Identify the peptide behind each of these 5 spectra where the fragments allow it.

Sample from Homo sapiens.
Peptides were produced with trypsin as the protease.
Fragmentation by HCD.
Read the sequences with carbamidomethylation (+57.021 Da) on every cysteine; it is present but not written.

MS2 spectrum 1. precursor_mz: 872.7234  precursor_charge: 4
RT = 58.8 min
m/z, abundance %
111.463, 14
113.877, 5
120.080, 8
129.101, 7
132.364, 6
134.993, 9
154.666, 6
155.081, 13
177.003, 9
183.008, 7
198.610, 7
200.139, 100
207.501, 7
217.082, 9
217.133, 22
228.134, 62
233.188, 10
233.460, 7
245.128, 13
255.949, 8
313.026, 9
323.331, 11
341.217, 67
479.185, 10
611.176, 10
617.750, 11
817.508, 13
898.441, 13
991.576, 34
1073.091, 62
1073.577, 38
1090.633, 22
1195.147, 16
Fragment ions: 200.139 = a2, 341.217 = b3, 228.134 = b2, 1073.091 = y21²⁺, 991.576 = y10, 217.133 = internal PF-CO, 1090.633 = y11, 1195.147 = y23²⁺, 155.081 = internal PG, 817.508 = y8, 245.128 = internal PF, 217.082 = internal SE, 120.080 = immonium F, 129.101 = y1-H2O
Sequence: NILIATGSEVTPFPGITIDEDTIVSSTGALSLKK
Chance of being right: 60%

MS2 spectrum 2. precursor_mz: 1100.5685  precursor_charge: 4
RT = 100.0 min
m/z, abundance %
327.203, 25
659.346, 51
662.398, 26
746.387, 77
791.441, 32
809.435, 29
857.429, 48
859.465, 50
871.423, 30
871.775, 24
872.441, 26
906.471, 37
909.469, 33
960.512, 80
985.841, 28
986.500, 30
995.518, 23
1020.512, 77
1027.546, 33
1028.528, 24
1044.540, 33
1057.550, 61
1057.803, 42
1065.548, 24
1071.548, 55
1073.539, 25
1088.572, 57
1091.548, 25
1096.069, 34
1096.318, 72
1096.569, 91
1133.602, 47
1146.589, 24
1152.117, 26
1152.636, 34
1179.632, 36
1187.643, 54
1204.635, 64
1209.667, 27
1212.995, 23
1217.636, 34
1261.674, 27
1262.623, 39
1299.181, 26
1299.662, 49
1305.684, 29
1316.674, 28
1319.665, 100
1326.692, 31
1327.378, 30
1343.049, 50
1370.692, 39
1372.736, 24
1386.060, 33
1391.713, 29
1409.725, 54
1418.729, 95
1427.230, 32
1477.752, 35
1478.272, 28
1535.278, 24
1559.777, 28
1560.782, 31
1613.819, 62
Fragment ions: 1319.665 = y11, 1418.729 = y12, 1096.569 = p-NH3⁴⁺ M+2, 1020.512 = y8, 1096.318 = p-NH3⁴⁺ M+1, 1204.635 = y10, 857.429 = b16-NH3²⁺, 1133.602 = y9, 906.471 = y7, 1179.632 = y31³⁺, 1096.069 = p-NH3⁴⁺, 1217.636 = y21²⁺, 791.441 = y6, 1326.692 = b24²⁺, 986.500 = y17-NH3²⁺, 809.435 = y14²⁺, 1261.674 = y33³⁺, 1299.181 = y22²⁺, 1152.117 = y20²⁺, 662.398 = y5, 1065.548 = b29³⁺
Sequence: TAAENEFVVLKKDVDAAYMSKVELEAKVDALNDEINFLR at M+1
Chance of being right: 85%

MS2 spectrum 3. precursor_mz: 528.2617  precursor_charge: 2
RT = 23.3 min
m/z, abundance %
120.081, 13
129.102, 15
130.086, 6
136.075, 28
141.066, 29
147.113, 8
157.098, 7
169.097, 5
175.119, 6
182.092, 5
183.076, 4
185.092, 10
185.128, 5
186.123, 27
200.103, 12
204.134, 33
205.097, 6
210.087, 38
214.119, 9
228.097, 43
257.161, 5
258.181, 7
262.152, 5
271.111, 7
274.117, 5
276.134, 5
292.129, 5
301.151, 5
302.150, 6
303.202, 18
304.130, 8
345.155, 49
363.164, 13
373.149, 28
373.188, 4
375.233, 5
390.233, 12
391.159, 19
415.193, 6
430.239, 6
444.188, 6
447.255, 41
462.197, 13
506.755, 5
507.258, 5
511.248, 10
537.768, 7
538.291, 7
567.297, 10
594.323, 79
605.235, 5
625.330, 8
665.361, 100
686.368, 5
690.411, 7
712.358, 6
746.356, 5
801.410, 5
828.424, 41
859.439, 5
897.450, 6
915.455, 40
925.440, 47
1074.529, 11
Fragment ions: 665.361 = y7, 594.323 = y6, 228.097 = b2, 447.255 = y5, 828.424 = y8, 915.455 = y9, 210.087 = b2-H2O, 204.134 = y2, 141.066 = b1, 136.075 = immonium Y, 373.149 = b3-H2O, 186.123 = y2-H2O, 391.159 = b3, 303.202 = y3, 129.102 = y1-H2O, 462.197 = b4, 120.081 = immonium F, 363.164 = a3, 390.233 = y4, 200.103 = a2, 147.113 = y1, 157.098 = internal VG, 897.450 = y9-H2O, 444.188 = b4-H2O, 205.097 = internal FG, 130.086 = y1-NH3, 301.151 = internal GSVG, 274.117 = internal FGS-H2O, 276.134 = internal AFG, 292.129 = internal FGS
Sequence: [Carbamyl]-PSYAFGSVGK
Chance of being right: 99%

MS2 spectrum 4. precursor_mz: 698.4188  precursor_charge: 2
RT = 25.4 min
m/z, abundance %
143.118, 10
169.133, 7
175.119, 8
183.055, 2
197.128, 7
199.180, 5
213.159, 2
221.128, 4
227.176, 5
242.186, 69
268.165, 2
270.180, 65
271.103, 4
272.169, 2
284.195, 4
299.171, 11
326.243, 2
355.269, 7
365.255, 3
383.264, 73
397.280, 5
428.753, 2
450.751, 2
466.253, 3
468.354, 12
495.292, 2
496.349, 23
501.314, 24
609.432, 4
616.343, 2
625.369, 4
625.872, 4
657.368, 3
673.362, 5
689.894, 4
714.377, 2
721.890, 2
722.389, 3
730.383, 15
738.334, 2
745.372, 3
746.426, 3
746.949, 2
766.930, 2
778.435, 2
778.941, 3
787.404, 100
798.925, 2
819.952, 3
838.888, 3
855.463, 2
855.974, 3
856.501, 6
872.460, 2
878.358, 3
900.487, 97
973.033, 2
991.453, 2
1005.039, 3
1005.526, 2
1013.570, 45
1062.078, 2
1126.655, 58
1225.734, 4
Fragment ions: 787.404 = y9, 900.487 = y10, 383.264 = b3, 242.186 = a2, 270.180 = b2, 1126.655 = y12, 1013.570 = y11, 501.314 = y5, 496.349 = b4, 730.383 = y8, 468.354 = a4, 143.118 = a1, 175.119 = y1, 355.269 = a3, 199.180 = internal LI-CO, 397.280 = internal LIIG, 673.362 = y7, 227.176 = internal LI, 284.195 = internal IIG, 1225.734 = y13, 609.432 = b5, 365.255 = b3-H2O, 326.243 = internal VLI, 450.751 = y10²⁺, 213.159 = internal VL, 616.343 = y6
Sequence: K[Acetyl]VLIIGGGDGGVLR
Chance of being right: 55%
Other contenders: [Acetyl]-KVLIIGGGDGGVLR (confidence 40%)

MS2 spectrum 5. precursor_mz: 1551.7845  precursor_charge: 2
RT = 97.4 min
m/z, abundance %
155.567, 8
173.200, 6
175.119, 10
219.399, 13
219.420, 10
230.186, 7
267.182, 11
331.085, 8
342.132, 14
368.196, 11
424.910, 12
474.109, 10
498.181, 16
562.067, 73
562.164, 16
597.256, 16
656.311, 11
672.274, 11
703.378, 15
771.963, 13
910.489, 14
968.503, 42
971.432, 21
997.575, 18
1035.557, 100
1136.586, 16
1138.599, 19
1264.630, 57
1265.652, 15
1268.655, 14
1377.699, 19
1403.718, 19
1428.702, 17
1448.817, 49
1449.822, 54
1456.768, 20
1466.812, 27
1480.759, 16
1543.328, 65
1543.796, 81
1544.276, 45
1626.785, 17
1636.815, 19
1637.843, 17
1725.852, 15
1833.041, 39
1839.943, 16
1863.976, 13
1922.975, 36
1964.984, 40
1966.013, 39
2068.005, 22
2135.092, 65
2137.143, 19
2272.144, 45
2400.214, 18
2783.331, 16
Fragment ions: 1035.557 = y10, 2135.092 = y21, 1264.630 = y13, 2272.144 = y22, 968.503 = b9, 1964.984 = y19, 2068.005 = b20, 1138.599 = b11, 1636.815 = y16, 1377.699 = y14, 2400.214 = y23, 1480.759 = y28²⁺, 1136.586 = y22²⁺, 703.378 = b7, 175.119 = y1
Sequence: AAAYNLVQHGITNLCVIGGDGSLTGANIFR
Chance of being right: 90%